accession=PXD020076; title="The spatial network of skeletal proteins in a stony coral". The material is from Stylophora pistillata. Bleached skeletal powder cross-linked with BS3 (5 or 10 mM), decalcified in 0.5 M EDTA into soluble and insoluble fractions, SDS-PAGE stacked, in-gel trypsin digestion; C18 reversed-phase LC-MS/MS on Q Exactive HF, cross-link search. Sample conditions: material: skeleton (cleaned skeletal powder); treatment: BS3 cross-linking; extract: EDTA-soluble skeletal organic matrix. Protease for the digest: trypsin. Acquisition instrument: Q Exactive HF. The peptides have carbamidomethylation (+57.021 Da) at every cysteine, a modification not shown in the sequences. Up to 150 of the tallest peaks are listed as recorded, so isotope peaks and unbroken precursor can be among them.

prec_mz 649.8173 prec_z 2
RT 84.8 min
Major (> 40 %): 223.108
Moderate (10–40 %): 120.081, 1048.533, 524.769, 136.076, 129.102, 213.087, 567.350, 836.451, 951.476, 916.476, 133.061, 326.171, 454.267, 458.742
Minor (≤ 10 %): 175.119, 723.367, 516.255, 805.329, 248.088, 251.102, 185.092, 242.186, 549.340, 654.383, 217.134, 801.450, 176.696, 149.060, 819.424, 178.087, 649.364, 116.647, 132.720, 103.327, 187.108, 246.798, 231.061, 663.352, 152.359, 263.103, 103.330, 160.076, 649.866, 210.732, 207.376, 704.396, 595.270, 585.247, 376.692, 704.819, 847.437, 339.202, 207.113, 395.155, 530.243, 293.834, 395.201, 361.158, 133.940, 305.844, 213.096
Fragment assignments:
120.081	imm. F
133.061	y1
136.076	imm. Y
185.092	internal PD-CO
213.087	internal PD
223.108	a2
231.061	y2-NH3
242.186	internal LK
248.088	y2
251.102	b2
263.103	internal FD
326.171	internal PDL
395.155	y3
454.267	internal PDLK
516.255	y9-NH3^2
524.769	y9^2
567.350	internal PDLKI
595.270	y5
654.383	internal PDLKIS
723.367	y6
819.424	y7-NH3
836.451	y7
951.476	y8
1048.533	y9
Top hit: SYPDLKISFDN
Conf.: 99%
Chemical formula: C59H87N13O20; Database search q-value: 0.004; Precursor neutral mass: 1297.620 Da; Termini: one end was not made by the enzyme; Stretches of unproven order: S1-Y2, I7-S8